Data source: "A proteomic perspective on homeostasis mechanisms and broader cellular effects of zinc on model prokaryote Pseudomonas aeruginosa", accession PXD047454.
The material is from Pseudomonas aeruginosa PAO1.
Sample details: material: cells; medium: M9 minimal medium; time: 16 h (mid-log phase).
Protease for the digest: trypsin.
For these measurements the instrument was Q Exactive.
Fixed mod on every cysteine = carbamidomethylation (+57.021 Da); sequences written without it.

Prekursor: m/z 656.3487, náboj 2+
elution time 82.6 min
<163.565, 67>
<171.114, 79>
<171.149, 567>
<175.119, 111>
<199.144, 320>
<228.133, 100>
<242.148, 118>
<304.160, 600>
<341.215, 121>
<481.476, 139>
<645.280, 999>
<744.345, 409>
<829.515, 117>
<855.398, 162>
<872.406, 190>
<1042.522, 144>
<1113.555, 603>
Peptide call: VVAGLQVPEDER
Match confidence: 0.99
PTMs: none; Precursor error: -0.1 ppm; Share of listed intensity explained: 90%; Bond coverage: 7 of 11; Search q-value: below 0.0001; Protein match: L-threonine dehydratase (ilvA1, Q9I6G0); Protein positions: 465-476
Fragment annotation:
171.114 internal VA
171.149 a2
175.119 y1
199.144 b2
228.133 internal QV
242.148 internal LQ
304.160 y2
341.215 internal LQV
645.280 y5
744.345 y6
872.406 y7
1042.522 y9
1113.555 y10